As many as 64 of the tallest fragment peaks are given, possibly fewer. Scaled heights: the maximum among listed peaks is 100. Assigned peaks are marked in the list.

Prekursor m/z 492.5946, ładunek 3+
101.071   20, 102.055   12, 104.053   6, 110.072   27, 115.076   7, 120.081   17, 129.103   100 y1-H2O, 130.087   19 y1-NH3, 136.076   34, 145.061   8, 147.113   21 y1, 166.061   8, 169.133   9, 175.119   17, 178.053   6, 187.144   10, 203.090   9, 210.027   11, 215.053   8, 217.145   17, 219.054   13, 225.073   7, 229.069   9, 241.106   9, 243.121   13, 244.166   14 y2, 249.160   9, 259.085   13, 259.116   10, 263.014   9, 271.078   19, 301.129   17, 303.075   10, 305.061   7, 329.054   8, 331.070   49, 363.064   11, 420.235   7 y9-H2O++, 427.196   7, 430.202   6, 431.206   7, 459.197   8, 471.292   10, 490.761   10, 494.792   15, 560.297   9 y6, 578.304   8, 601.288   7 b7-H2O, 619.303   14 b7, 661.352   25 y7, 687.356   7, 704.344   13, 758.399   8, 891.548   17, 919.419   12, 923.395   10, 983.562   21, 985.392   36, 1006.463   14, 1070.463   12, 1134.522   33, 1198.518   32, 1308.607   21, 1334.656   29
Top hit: AKSSGSTPVTAASSPK
Probability: 0.90
PTMs: none
Formula: C61H106N18O24
Explained intensity: 22%
Bonds covered: 5 of 15
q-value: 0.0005
Protein: Proliferation marker protein Ki-67 (Mki67, E9PVX6)
Position in protein: 274-289
Taxon: Mus musculus

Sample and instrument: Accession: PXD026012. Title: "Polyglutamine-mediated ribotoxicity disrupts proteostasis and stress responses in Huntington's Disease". The study covers Homo sapiens and Mus musculus. The study asks how polyglutamine-expanded huntingtin disrupts translation, leading to ribosome pausing, collisions and eIF5A depletion in Huntington's disease models. Proteomics was done on isolated polysomes, including RNase-digested polysomes, and on detergent-resistant aggregate fractions from HD mouse brain and cultured cells. Sample conditions: method: HCD, Orbitrap MS/MS peak list (MaxQuant). Protein cleavage by trypsin. These are deconvoluted peaks, so an ion of higher charge, the precursor included, can appear at its 1+ m/z.